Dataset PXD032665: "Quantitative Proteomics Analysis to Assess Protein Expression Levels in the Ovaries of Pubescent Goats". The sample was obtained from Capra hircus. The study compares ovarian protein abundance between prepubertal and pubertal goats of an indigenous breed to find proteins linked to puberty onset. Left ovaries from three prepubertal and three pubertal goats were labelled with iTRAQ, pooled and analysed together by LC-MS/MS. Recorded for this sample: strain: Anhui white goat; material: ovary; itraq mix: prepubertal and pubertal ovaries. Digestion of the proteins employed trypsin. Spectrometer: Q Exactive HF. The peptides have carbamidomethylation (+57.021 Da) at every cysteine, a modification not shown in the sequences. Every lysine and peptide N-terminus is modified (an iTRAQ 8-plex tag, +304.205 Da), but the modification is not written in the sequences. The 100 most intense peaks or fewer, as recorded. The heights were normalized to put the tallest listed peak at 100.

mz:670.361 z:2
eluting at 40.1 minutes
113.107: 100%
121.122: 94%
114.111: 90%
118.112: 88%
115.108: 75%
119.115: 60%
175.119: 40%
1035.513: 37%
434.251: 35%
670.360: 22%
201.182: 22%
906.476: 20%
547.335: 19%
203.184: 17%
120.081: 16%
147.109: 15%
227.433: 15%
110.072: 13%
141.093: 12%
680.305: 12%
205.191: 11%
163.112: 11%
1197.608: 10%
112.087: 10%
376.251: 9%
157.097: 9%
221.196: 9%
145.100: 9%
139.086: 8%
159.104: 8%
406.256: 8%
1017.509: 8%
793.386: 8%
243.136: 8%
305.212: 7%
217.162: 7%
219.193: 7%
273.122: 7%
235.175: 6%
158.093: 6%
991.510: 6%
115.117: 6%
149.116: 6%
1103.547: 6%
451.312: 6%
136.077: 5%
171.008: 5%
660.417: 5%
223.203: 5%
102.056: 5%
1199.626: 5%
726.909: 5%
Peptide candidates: {"ELLTTMGDR": "55%", "other": "45%"}
Measured neutral mass: 1338.707 Da
Fragment matches:
175.119,y1
680.305,y6
793.386,y7
906.476,y8
434.251,b1
547.335,b2
660.417,b3
158.093,y1-NH3
273.122,y2-NH3
406.256,a1
670.360,p^2
102.056,imm E
112.087,imm R-NH3
305.212,tag ion
113.107,reporter ion
114.111,reporter ion
115.108,reporter ion
115.117,reporter ion
118.112,reporter ion
119.115,reporter ion
121.122,reporter ion